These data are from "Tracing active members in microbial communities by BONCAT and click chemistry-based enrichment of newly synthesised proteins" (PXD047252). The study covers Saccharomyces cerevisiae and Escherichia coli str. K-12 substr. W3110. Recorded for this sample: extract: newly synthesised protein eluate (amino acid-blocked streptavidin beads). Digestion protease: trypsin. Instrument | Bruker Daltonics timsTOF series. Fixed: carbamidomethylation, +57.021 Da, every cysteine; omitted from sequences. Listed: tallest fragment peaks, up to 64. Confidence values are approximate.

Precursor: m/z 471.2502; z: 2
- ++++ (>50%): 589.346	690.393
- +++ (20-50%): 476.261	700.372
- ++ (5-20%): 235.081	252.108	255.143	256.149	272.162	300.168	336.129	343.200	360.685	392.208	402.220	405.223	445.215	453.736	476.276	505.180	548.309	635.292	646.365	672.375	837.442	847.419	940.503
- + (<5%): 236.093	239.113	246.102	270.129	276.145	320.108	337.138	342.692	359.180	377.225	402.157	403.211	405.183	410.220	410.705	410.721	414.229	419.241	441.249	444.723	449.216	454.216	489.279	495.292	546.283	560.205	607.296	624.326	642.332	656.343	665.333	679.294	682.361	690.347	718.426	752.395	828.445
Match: NHTLGFPR 0.99
PTMs: none
Molecular formula: C42H64N14O11
Calculated monoisotopic mass: 940.4879 Da
Precursor mass error: -2.2 ppm
Share of listed intensity explained: 52%
Cleavages seen: 5 of 7
Protein: 5-methyltetrahydropteroyltriglutamate--homocysteine methyltransferase (metE, Q8X8L5)
Location: 5-12
Protein's organism: Escherichia coli
Specificity: one end was not made by the enzyme
Stretches of unproven order: F6-R8
Annotation: b2-NH3+ = 235.081, internal-HT = 239.113, b2+ = 252.108, y2-NH3+ = 255.143, internal-TLG = 272.162, b3-NH3+ = 336.129, y7-H2O++ = 405.223, y7++ = 414.229, y3+ = 419.241, b4-NH3+ = 449.216, y4+ = 476.261, y5+ = 589.346, y6+ = 690.393